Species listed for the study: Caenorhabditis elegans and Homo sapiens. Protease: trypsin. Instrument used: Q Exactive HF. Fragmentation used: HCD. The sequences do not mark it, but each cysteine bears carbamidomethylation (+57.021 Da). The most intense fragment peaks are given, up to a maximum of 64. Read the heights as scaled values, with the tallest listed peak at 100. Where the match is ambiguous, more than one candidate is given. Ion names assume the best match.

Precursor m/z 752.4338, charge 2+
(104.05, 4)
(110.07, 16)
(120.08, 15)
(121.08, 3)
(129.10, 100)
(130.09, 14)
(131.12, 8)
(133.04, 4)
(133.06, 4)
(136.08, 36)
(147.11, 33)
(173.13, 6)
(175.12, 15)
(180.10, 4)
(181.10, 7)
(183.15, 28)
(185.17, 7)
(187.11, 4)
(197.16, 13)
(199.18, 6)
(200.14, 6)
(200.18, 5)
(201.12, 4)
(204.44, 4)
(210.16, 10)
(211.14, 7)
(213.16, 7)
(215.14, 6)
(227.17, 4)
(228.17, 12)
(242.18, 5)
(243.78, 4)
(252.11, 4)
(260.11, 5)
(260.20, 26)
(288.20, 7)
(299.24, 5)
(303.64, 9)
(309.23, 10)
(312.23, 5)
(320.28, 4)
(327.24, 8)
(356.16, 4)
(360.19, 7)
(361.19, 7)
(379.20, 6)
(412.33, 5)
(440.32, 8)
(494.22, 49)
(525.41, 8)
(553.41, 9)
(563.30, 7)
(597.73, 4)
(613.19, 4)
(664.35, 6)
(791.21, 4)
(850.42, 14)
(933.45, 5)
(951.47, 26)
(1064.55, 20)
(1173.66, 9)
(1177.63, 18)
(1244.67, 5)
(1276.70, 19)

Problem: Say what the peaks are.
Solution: {"y1-H2O": 129.10, "y1-NH3": 130.09, "y1": 147.11, "a2": 200.18, "b2-H2O": 210.16, "b2-NH3": 211.14, "b2": 228.17, "y2-H2O": 242.18, "y2": 260.20, "a3": 299.24, "b3-H2O": 309.23, "internal VVL": 312.23, "b3": 327.24, "a4": 412.33, "b4": 440.32, "a5": 525.41, "b5": 553.41, "y5": 563.30, "y6": 664.35, "y8": 850.42, "y9-H2O": 933.45, "y9": 951.47, "y10": 1064.55, "y11": 1177.63, "b12": 1244.67, "y12": 1276.70}

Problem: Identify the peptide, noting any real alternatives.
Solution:
1. KVVLLTGETSTDLK	0.99

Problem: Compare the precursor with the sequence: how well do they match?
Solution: m/z calculated: 752.4351. Resulting error: -1.7 ppm.

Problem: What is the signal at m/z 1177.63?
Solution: The peak at m/z 1177.63 is the ion y11, which here means the last 11 residues (LLTGETSTDLK), charge 1+.

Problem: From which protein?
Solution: U5 small nuclear ribonucleoprotein 200 kDa helicase (SNRNP200, O75643, Homo sapiens), residues 1404 to 1417.

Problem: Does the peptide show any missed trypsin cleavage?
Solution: Missed after K1; count 1.